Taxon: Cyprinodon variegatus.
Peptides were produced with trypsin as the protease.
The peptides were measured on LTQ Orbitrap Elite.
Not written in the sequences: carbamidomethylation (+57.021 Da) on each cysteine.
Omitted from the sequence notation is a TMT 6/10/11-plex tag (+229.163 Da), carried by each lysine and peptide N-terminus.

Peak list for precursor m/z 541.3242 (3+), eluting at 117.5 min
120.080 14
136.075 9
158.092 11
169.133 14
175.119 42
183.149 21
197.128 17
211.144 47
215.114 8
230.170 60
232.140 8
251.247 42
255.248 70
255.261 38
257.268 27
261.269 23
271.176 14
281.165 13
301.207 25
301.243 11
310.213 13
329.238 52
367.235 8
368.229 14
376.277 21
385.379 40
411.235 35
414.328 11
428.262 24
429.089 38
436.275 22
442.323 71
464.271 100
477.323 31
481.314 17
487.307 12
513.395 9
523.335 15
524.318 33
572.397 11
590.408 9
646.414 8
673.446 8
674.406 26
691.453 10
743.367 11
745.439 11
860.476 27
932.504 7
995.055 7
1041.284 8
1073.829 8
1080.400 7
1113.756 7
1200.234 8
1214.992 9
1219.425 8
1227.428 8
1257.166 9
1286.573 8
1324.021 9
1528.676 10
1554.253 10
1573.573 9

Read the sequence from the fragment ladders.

The precursor's neutral mass is 1620.951 Da, given m/z 541.3242 and charge 3+.

y series (read from the C-terminus; start 19.018, water plus a proton):
y1 376.277: +357.259 = K(+229.16)
y2 477.323: +101.046 = T
y3 590.408: +113.085 = L/I
y4 691.453: +101.045 = T
From the last y ion up to MH+: 930.51 = residues not identified by this step

b ladder, starting at 1.007 for a proton, read from the N-terminus:
b1 301.207: +300.200 = A with the terminal +229.16
b2 464.271: +163.064 = Y
b4 674.406: +210.135 = a gap, perhaps L/I + P
b5 745.439: +71.033 = A
b6 860.476: +115.037 = D

From b 860.476, y 691.453 and the neutral mass: 71.04 = A

The steps fix AY<210.135>ADATLTK, where a mass stands for residues that they leave open. Read L as L or I.

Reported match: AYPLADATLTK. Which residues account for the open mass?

210.135: PL, 210.137 by calculation
Peptide mass: 1620.949 Da (calculated).

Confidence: high, 99%
Assignments:
ion	m/z
b2	464.271
whole tag	230.170
y2	477.323
b6	860.476
b4	674.406
b1	301.207
a2	436.275
y1	376.277
b5	745.439
y3-H2O	572.397
y4	691.453
imm(Y)	136.075
y3	590.408
a4	646.414
y4-H2O	673.446